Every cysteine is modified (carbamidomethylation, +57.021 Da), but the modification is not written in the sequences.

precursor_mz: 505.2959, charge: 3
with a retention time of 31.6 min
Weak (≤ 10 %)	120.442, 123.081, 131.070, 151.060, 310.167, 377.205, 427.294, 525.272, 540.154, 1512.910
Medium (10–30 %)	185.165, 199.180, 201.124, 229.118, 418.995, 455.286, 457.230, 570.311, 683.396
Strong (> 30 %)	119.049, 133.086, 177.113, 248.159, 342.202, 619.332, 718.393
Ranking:
1) LLDLIDIVIEETK (0.98)
PTMs: none; Molecular formula: C69H120N14O23; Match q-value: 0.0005; Protein: Lon protease (lon, P55995); Residues: 191-203; Organism: Helicobacter pylori; Measured neutral mass: 1512.866 Da
Labelled peaks: y2 (248.159) | y3 (377.205) | y5 (619.332) | y5(2+) (310.167) | y6 (718.393) | b3 (342.202) | b4 (455.286) | b6 (683.396) | a2 (199.180) | a4 (427.294) | internal-LD-28 (201.124) | internal-LD (229.118) | internal-DLID (457.230)

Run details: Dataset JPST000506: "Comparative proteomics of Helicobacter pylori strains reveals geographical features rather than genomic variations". Digestion: trypsin.